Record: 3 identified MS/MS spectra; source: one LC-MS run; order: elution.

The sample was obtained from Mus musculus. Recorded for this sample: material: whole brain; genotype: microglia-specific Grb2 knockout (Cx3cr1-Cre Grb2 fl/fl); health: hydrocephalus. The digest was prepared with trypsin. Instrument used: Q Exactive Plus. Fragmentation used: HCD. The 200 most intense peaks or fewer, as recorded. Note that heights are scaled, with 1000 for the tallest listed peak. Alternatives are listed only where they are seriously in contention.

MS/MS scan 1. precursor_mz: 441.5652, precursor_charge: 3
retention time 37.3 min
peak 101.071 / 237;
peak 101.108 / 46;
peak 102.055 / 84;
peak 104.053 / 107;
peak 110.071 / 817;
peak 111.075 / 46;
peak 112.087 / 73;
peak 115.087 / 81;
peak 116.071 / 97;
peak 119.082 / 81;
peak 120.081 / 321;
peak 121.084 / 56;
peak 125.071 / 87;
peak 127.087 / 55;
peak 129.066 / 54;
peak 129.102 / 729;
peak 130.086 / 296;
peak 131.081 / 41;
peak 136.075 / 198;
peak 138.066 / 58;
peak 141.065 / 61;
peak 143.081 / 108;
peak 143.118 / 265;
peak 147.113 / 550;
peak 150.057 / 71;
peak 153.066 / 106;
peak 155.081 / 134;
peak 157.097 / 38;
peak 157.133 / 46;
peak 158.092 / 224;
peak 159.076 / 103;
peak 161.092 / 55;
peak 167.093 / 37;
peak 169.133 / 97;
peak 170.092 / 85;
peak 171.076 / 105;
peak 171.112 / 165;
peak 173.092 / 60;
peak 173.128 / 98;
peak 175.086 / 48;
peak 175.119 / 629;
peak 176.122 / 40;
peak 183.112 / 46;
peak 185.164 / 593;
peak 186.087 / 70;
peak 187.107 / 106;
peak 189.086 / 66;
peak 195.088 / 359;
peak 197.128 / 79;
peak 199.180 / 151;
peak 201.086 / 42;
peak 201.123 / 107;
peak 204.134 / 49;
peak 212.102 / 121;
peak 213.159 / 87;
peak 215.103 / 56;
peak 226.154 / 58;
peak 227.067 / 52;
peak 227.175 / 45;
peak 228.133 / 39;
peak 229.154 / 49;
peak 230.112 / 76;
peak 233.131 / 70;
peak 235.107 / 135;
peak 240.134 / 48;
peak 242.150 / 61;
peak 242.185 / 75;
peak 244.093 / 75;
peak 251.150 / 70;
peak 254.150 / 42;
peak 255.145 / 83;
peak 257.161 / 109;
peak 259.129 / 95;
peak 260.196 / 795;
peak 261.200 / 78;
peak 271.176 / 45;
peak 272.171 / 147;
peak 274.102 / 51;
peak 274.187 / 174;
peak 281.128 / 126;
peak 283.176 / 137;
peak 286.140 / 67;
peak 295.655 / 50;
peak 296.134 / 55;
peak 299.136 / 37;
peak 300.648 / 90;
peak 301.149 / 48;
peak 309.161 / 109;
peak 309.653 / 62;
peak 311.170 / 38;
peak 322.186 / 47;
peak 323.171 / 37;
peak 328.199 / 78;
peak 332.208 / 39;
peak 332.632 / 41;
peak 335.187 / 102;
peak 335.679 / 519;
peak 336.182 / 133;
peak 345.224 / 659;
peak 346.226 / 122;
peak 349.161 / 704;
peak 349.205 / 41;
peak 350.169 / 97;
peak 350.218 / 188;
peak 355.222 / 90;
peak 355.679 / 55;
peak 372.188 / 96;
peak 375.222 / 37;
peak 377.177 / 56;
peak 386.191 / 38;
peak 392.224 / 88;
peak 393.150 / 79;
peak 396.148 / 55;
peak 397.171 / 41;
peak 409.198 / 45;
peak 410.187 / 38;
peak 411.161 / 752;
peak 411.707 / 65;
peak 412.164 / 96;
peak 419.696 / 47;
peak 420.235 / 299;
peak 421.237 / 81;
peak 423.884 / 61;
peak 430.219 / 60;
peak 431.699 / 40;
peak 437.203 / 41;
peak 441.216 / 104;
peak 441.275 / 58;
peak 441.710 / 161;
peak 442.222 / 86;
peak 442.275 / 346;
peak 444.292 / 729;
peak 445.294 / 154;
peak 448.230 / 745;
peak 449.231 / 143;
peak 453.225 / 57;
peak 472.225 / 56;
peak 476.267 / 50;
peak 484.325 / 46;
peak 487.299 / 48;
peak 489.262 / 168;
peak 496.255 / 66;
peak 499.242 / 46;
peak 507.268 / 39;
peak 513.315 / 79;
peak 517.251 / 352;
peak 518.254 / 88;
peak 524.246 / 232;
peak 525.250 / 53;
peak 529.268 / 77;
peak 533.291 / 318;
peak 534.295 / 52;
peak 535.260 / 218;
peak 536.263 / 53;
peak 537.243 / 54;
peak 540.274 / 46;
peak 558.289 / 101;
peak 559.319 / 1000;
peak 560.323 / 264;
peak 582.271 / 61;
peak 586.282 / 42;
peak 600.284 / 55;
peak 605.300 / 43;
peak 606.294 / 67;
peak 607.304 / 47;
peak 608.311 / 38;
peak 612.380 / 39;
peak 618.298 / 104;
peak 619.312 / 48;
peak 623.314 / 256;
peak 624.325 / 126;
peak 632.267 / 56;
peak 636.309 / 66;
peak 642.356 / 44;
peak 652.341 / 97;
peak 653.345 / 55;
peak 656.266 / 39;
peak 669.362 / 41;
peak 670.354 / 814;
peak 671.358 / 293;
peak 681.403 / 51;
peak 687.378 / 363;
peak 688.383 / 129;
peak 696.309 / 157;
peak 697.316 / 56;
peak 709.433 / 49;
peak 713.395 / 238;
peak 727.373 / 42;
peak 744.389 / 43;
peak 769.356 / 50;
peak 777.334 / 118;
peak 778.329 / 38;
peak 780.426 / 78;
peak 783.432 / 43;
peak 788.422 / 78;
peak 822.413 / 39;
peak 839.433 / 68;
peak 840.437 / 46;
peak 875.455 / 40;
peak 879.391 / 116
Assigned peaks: 559.319 y5; 110.071 imm. H; 670.354 y6-NH3; 448.230 b5; 129.102 internal-GV-CO; 444.292 y4; 349.161 b4; 345.224 y3; 175.119 y1; 335.679 y6-NH3²⁺; 687.378 y6; 195.088 b2; 517.251 b6-H2O; 420.235 a5; 671.358 y6-NH3 M+1; 143.118 internal-VA-CO; 560.323 y5 M+1; 101.071 imm. Q; 158.092 y1-NH3; 535.260 b6; 274.187 y2; 171.112 internal-VA; 445.294 y4 M+1; 449.231 b5 M+1; 155.081 internal-GP; 336.182 y6-NH3²⁺ M+1; 688.383 y6 M+1; 346.226 y3 M+1; 212.102 internal-GPG; 879.391 b9; 257.161 y2-NH3; 187.107 internal-VS; 171.076 internal-ST-H2O; 618.298 b7-H2O; 335.187 y6-H2O²⁺; 259.129 b6-H2O²⁺; 518.254 b6-H2O M+1; 421.237 a5 M+1; 788.422 y7; 328.199 y3-NH3; 230.112 internal-TQ; 244.093 internal-QD; 112.087 imm. R-NH3; 286.140 internal-DVA; 636.309 b7; 189.086 internal-ST; 309.653 b7-H2O²⁺; 430.219 b5-H2O; 215.103 internal-DV; 127.087 internal-GP-CO; 161.092 internal-ST-CO; 536.263 b6 M+1; 175.086 b4²⁺; 111.075 imm. H M+1; 254.150 internal-PGV; 669.362 y6-H2O; 176.122 y1 M+1; 875.455 y8; 507.268 y10-H2O²⁺; 311.170 internal-GPGV; 608.311 a7; 157.097 internal-GV; 167.093 a2
Candidate sequences:
  HGPGVSTQDVAVR (0.99)
Precursor mass error: -0.1 ppm; Source protein: Neogenin (Neo1, P97798)

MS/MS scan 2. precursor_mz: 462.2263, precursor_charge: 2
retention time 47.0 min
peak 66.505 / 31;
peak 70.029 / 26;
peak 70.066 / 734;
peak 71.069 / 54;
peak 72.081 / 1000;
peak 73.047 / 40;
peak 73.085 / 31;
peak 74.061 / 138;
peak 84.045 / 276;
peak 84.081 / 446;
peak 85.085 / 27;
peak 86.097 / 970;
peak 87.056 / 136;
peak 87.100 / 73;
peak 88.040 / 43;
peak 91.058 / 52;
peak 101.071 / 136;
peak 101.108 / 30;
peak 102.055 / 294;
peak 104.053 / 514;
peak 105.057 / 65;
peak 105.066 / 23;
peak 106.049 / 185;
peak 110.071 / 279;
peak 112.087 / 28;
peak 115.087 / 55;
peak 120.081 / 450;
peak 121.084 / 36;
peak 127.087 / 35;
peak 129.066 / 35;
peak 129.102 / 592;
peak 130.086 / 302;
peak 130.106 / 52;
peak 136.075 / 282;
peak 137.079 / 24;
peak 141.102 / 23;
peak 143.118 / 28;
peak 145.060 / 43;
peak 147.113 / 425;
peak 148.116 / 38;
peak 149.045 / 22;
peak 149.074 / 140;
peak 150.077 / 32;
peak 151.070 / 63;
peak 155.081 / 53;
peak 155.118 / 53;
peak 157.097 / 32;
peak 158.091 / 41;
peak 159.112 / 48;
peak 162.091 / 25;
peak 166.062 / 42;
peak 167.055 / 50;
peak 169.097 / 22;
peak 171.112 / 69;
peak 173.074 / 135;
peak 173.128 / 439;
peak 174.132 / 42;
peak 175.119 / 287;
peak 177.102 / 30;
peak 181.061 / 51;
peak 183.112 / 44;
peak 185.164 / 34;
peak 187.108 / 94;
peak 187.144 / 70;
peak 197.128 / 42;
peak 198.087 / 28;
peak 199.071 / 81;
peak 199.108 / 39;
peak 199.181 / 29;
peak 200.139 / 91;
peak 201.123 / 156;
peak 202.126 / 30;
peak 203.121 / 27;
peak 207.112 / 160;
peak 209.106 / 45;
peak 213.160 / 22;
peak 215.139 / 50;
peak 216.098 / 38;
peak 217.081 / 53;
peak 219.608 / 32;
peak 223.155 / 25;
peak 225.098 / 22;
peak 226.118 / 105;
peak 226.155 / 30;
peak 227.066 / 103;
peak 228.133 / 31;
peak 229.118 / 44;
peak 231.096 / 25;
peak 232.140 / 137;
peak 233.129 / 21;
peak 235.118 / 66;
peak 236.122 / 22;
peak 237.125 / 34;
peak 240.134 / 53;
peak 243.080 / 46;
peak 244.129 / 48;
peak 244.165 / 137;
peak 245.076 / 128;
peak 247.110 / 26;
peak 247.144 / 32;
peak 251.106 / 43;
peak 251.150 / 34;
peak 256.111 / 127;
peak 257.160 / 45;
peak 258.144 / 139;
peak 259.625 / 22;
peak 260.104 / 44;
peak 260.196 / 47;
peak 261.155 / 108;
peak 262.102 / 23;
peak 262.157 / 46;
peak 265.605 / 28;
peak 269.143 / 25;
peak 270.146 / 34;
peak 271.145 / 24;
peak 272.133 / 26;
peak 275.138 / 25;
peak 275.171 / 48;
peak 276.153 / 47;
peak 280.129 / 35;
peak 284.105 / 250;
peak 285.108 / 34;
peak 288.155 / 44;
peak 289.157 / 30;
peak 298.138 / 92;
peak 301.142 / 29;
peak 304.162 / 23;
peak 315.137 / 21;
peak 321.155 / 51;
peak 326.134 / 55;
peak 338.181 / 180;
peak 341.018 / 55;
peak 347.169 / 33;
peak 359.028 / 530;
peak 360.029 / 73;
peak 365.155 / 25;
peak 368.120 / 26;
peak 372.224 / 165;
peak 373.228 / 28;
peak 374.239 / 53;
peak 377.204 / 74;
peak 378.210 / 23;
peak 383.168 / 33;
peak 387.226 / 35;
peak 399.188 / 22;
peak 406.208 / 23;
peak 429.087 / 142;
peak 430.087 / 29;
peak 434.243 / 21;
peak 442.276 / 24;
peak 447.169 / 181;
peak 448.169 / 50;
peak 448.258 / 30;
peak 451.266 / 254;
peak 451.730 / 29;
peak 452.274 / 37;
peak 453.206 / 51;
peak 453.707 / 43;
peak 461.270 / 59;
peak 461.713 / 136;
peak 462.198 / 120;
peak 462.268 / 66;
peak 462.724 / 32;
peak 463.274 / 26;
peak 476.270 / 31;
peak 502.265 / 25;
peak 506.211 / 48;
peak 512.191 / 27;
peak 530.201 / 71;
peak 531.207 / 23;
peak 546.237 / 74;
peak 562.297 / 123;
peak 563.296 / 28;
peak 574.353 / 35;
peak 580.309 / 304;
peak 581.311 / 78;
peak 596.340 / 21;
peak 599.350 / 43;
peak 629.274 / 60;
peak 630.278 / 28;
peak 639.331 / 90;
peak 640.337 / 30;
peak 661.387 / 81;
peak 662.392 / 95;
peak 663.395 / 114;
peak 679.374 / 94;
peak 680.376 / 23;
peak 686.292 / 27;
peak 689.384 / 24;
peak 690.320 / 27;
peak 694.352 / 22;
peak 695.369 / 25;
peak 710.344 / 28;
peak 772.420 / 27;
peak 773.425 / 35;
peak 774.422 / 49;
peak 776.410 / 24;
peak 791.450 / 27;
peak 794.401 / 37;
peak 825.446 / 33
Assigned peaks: 72.081 imm. V; 86.097 imm. L/I; 580.309 y4; 102.055 a1; 175.119 y1; 136.075 imm. Y; 84.045 imm. E-H2O; 451.266 y3; 338.181 y2; 245.076 b2; 562.297 y4-H2O; 227.066 b2-H2O; 679.374 y5; 581.311 y4 M+1; 87.100 imm. L/I M+1; 326.134 b3-H2O; 217.081 a2; 321.155 y2-NH3; 88.040 imm. D; 158.091 y1-NH3; 794.401 y6; 73.085 imm. V M+1; 112.087 imm. R-NH3; 563.296 y4-H2O M+1; 137.079 imm. Y M+1; 680.376 y5 M+1; 434.243 y3-NH3
Candidate sequences:
  EDVELYR (0.99)
Precursor mass error: -1.7 ppm; Source protein: Apolipoprotein A-I (Apoa1, Q00623)

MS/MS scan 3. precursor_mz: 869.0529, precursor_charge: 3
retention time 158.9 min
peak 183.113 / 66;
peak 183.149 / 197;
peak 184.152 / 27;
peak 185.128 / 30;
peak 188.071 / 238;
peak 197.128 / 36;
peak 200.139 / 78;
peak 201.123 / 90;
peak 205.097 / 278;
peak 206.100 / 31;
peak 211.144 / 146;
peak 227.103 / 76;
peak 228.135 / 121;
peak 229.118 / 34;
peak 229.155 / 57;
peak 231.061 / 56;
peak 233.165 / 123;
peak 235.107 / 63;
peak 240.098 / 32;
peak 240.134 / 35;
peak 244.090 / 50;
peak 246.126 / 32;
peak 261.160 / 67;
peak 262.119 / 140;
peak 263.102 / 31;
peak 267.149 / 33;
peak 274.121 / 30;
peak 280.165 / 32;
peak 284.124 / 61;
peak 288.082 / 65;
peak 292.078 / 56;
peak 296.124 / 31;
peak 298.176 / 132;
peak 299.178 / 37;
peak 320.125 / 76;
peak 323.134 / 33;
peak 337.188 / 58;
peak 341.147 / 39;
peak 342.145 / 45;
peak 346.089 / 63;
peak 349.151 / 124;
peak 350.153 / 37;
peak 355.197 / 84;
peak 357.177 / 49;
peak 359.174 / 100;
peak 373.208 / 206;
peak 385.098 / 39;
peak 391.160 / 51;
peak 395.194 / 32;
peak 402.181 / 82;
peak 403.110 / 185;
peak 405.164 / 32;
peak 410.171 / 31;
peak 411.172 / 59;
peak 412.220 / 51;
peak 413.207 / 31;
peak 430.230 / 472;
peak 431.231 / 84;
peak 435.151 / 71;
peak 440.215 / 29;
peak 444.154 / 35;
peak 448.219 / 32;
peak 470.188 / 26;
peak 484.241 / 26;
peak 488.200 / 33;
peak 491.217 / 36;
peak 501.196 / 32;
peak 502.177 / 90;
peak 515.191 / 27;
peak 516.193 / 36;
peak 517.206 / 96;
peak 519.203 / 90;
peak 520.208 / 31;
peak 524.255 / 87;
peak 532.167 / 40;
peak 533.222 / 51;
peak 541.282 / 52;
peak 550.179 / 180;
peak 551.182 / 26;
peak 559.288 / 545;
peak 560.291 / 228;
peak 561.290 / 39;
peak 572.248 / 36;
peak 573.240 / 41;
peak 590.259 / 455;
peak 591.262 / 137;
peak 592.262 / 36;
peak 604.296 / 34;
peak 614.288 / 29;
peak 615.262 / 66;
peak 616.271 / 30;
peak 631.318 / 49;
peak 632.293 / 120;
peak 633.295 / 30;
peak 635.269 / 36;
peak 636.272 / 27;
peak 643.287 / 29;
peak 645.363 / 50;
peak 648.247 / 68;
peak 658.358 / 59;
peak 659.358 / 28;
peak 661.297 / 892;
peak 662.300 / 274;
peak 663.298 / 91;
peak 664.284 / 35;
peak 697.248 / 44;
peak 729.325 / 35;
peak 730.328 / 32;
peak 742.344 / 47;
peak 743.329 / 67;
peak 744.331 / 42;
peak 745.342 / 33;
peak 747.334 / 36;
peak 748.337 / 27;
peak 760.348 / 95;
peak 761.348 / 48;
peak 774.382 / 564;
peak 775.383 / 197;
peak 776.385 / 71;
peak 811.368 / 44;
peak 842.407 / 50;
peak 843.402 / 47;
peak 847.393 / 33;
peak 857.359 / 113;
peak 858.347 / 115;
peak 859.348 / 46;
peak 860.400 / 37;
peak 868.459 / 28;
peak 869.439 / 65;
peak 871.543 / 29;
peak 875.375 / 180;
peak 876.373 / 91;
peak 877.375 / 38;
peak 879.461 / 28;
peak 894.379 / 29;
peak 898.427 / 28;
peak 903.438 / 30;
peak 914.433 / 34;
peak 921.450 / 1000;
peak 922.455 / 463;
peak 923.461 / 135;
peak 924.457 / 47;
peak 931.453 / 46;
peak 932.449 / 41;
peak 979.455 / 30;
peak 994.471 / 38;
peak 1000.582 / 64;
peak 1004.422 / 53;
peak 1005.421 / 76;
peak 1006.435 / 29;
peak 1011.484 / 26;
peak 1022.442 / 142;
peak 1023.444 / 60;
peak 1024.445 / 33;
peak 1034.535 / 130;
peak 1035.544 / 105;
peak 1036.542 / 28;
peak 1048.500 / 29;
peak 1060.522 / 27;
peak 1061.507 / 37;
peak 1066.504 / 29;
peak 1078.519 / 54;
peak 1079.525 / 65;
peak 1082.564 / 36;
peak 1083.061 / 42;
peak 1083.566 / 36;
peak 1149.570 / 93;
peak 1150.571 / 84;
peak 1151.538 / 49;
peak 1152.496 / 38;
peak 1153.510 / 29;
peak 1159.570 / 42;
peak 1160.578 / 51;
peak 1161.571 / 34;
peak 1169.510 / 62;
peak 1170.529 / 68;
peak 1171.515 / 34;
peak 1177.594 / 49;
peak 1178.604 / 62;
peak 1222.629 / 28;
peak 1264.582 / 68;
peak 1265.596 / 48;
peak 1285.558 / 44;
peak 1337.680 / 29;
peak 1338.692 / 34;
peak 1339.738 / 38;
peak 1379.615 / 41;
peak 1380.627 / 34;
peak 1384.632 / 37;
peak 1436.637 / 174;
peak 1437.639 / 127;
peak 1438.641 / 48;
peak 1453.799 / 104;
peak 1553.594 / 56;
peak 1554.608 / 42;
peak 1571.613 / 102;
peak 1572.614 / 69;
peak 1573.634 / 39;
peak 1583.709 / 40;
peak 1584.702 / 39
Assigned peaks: 921.450 y8; 661.297 y6; 774.382 y7; 430.230 y4; 922.455 y8 M+1; 590.259 y5; 205.097 internal-FG; 662.300 y6 M+1; 373.208 y3; 775.383 y7 M+1; 403.110 internal-GDDD; 875.375 b7; 1436.637 y13; 1022.442 b8; 591.262 y5 M+1; 923.461 y8 M+2; 1034.535 y9; 1437.639 y13 M+1; 233.165 internal-IF-CO; 228.135 b2; 632.293 b5; 858.347 b7-NH3; 857.359 b7-H2O; 1035.544 y9 M+1; 1571.613 b13; 359.174 b3; 517.206 internal-C(+57.02)LQD; 760.348 b6; 1149.570 y10; 876.373 b7 M+1; 663.298 y6 M+2; 519.203 b4; 201.123 internal-DI-CO; 502.177 b4-NH3; 431.231 y4 M+1; 1150.571 y10 M+1; 355.197 y3-H2O; 402.181 internal-C(+57.02)LQ; 200.139 a2; 320.125 internal-FGD; 227.103 internal-PE; 1005.421 b8-NH3; 435.151 internal-FGDD; 776.385 y7 M+2; 1572.614 b13 M+1; 1264.582 y11; 261.160 internal-IF; 743.329 b6-NH3; 615.262 b5-NH3; 288.082 internal-GDD; 235.107 internal-DF-CO; 346.089 internal-DDD; 1169.510 b9; 284.124 internal-GPE; 1023.444 b8 M+1; 1553.594 b13-H2O; 292.078 internal-MC(+57.02); 231.061 internal-DD; 391.160 internal-QDF; 412.220 y4-H2O; 533.222 internal-MC(+57.02)LQ; 244.090 internal-QD; 357.177 internal-LQD; 1438.641 y13 M+2; 1265.596 y11 M+1; 761.348 b6 M+1; 742.344 b6-H2O; 924.457 y8 M+3; 859.348 b7-NH3 M+1; 342.145 b3-NH3; 1554.608 b13-H2O M+1; 744.331 b6-NH3 M+1; 1379.615 y12; 1583.709 y14; 1584.702 y14 M+1; 877.375 b7 M+2; 572.248 y5-H2O; 592.262 y5 M+2; 491.217 internal-DDIF; 444.154 internal-C(+57.02)GPE; 604.296 a5; 1380.627 y12 M+1; 229.118 internal-DI; 1024.445 b8 M+2; 246.126 internal-C(+57.02)L-CO; 405.164 internal-MC(+57.02)L; 501.196 b4-H2O; 520.208 b4 M+1; 413.207 y4-NH3; 410.171 internal-DFF; 263.102 internal-DF; 206.100 internal-FG M+1; 903.438 y8-H2O; 274.121 internal-C(+57.02)L; 185.128 internal-IA; 633.295 b5 M+1; 643.287 y6-H2O; 1036.542 y9 M+2
Candidate sequences:
  QVMC(+57.02)LQDFFGDDDIFIAC(+57.02)GPEK (0.99)
Precursor mass error: +1.3 ppm; Source protein: Serine/threonine-protein kinase DCLK1 (Dclk1, Q9JLM8)